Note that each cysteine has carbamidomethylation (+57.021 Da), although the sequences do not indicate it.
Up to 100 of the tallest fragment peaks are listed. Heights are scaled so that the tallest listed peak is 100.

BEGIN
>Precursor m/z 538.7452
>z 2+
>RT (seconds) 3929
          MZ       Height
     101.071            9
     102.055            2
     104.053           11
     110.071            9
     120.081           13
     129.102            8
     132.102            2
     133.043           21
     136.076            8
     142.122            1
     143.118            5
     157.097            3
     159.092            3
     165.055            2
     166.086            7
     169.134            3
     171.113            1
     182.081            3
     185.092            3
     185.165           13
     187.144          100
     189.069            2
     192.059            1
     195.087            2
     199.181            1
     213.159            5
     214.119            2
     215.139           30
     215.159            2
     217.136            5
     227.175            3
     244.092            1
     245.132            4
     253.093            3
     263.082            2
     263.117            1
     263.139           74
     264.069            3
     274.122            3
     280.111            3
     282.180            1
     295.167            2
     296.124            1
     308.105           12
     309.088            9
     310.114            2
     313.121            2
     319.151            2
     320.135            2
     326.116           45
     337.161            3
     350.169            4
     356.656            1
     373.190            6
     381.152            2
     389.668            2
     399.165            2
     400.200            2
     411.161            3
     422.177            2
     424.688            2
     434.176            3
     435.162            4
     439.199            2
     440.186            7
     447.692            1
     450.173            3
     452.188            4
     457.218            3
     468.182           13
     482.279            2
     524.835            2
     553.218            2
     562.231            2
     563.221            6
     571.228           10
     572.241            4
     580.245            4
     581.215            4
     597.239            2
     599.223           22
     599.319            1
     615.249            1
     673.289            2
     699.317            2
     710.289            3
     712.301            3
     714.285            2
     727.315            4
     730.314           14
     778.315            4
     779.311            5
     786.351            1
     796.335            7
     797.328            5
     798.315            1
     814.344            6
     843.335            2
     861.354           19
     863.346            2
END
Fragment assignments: 166.086 y1 +F; 263.139 y2 +P; 350.169 y3 +S; 439.199 y7++; 337.161 b3 +QAH; 452.188 b4 +D; 580.245 b5 +Q; 727.315 b6 +F; 814.344 b7 +S; 319.151 b3-H2O; 320.135 b3-NH3; 434.176 b4-H2O; 435.162 b4-NH3; 562.231 b5-H2O; 563.221 b5-NH3; 710.289 b6-NH3; 796.335 b7-H2O; 399.165 b7-NH3++; 447.692 b8-NH3++; 101.071 a1; 699.317 a6; 786.351 a7; 381.152 int. HDQ; 110.071 imm H; 120.081 imm F
Candidates:
#1 QAHDQFSPF (confidence 99%)
PTMs: none
Precursor mass error: +3.3 ppm
Matched intensity: 26%
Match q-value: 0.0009
Source protein: Methylcrotonoyl-CoA carboxylase subunit alpha, mitochondrial (MCCC1, Q96RQ3)
Organism: Homo sapiens
Measured neutral mass: 1075.476 Da
Probable second peptide in the scan: TLMGTDGHPF/2 at m/z 538.25, with 215.139 b2; 400.200 y3; 457.218 y4; 572.241 y5; 673.289 y6; 730.314 y7; 861.354 y8

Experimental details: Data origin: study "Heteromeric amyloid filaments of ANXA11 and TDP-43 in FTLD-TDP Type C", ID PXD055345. Organism: Homo sapiens. Recorded for this sample: material: prefrontal cortex, sarkosyl-insoluble filament extract; clinical group: FTLD-TDP type C; extract: sarkosyl-insoluble, chymotrypsin digest; fraction: 2. Protein digestion was performed with chymotrypsin. MS2 spectra: HCD, acquired on Q Exactive Plus.